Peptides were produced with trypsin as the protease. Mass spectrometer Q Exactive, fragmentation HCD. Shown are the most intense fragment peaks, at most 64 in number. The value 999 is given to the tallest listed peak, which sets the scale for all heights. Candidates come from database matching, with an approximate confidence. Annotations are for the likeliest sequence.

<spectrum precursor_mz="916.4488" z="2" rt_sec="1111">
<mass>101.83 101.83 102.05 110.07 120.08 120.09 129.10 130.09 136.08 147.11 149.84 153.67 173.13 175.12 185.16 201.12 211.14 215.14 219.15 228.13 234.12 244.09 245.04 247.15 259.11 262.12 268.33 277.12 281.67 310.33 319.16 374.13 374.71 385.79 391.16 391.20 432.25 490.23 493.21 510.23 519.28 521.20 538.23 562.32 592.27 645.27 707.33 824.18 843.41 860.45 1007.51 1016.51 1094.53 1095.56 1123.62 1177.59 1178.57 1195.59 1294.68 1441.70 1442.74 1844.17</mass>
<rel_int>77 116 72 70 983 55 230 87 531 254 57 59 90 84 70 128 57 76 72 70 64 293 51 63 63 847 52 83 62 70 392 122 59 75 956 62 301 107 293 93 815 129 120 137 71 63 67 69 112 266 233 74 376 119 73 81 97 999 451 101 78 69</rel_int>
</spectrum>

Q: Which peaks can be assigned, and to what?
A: 102.05 imm. E, 120.08 imm. F, 129.10 y1-H2O, 130.09 y1-NH3, 147.11 y1, 173.13 int VT-CO, 201.12 int VT, 228.13 int NI, 234.12 a2, 244.09 int NE, 259.11 int EF-H2O, 262.12 b2, 277.12 int EF, 319.16 y3, 374.13 b3-NH3, 391.16 b3, 432.25 y4, 490.23 int NEFV, 510.23 a4, 519.28 y5, 521.20 b4-NH3, 538.23 b4, 843.41 y8-NH3, 860.45 y8, 1007.51 y9, 1094.53 y10, 1177.59 y11-H2O, 1178.57 y11-NH3, 1195.59 y11, 1294.68 y12

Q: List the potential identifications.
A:
* FNEFVTSFNNISIGDK [almost certain]

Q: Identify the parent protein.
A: Poly [ADP-ribose] polymerase (DDB_G0289141, Q54HY5, Dictyostelium discoideum), residues 763 to 778.

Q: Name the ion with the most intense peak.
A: Assignment for m/z 1195.59: y11, i.e. the last 11 residues (TSFNNISIGDK), charge 1+.

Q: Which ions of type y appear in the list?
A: y1, y3, y4, y5, y8, y9, y10, y11 and y12.